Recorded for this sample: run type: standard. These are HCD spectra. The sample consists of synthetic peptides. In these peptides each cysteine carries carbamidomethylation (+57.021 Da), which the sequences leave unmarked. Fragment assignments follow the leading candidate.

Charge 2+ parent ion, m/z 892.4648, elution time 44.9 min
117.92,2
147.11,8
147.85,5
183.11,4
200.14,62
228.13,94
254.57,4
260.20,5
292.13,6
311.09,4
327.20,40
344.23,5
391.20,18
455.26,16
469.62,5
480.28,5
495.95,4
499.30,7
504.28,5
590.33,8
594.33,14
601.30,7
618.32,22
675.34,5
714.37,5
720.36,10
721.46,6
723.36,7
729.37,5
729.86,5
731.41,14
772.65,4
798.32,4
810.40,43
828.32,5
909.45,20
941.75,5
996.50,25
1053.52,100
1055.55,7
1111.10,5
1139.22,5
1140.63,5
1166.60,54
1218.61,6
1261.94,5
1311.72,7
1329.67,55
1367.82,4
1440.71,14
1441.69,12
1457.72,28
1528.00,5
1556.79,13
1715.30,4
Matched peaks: 147.11 = y1 +K | 260.20 = y2 +I | 480.28 = y4 +GY | 594.33 = y5 +N | 723.36 = y6 +E | 810.40 = y7 +S | 909.45 = y8 +V | 996.50 = y9 +S | 1053.52 = y10 +G | 1166.60 = y11 +L | 1329.67 = y12 +Y | 1457.72 = y13 +Q | 729.37 = y13++ | 1556.79 = y14 +V | 228.13 = b2 +NI | 327.20 = b3 +V | 455.26 = b4 +Q | 618.32 = b5 +Y | 731.41 = b6 +L | 1440.71 = y13-NH3 | 720.36 = y13-H2O++ | 601.30 = b5-NH3 | 714.37 = b6-NH3 | 200.14 = a2 | 590.33 = a5 | 292.13 = internal-QY | 391.20 = internal-VQY | 504.28 = internal-IVQY
Matches: {"NIVQYLGSVSENGYIK": "99%"}
PTMs: none
Chemical formula: C80H126N20O26
Theoretical neutral mass: 1782.9152 Da
Share of listed intensity explained: 84%
Backbone bonds with an ion: 13 of 15
Observed mass: 1782.915 Da